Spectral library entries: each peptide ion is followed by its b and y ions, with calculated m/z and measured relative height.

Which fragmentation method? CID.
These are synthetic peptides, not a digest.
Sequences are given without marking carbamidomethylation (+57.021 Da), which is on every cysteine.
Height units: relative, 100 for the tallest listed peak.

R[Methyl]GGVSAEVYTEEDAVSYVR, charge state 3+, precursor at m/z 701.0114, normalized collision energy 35
{274.1874, 12%} "y2"
{285.1670, 1%} "b3"
{384.2354, 2%} "b4"
{385.7114, 4%} "b8++"
{405.2112, 1%} "y7++"
{437.2507, 65%} "y3"
{467.2431, 5%} "b9++"
{469.7325, 2%} "y8++"
{471.2674, 2%} "b5"
{517.7669, 5%} "b10++"
{524.2827, 94%} "y4"
{534.2538, 3%} "y9++"
{542.3045, 4%} "b6"
{582.2882, 10%} "b11++"
{584.7776, 7%} "y10++"
{623.3511, 26%} "y5"
{646.8095, 13%} "b12++"
{666.3093, 13%} "y11++"
{671.3471, 11%} "b7"
{694.3882, 12%} "y6"
{704.3230, 1%} "b13++"
{715.8436, 2%} "y12++"
{739.8416, 60%} "b14++"
{770.4155, 17%} "b8"
{780.3648, 32%} "y13++"
{789.3757, 87%} "b15++"
{809.4152, 17%} "y7"
{815.8834, 2%} "y14++"
{832.8917, 100%} "b16++"
{914.4234, 28%} "b17++"
{933.4789, 11%} "b9"
{937.4443, 2%} "y17++"
{938.4578, 16%} "y8"
{963.9576, 95%} "b18++"
{965.9551, 2%} "y18++"
{1034.5265, 4%} "b10"
{1067.5004, 6%} "y9"
{1163.5691, 2%} "b11"
{1168.5481, 5%} "y10"
{1407.6387, 1%} "b13"

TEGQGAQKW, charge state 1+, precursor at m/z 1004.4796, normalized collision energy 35
{333.1921, 4%} "y2"
{416.1776, 3%} "b4"
{461.2507, 8%} "y3"
{473.1991, 4%} "b5"
{532.2878, 3%} "y4"
{544.2361, 10%} "b6"
{589.3093, 16%} "y5"
{672.2947, 28%} "b7"
{774.3893, 100%} "y7"
{800.3897, 37%} "b8"
{903.4319, 4%} "y8"

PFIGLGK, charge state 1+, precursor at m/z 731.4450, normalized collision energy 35
{245.1284, 24%} "b2"
{317.2183, 15%} "y3"
{358.2125, 21%} "b3"
{374.2398, 63%} "y4"
{415.2340, 79%} "b4"
{487.3239, 82%} "y5"
{528.3181, 100%} "b5"
{585.3395, 65%} "b6"
{634.3923, 19%} "y6"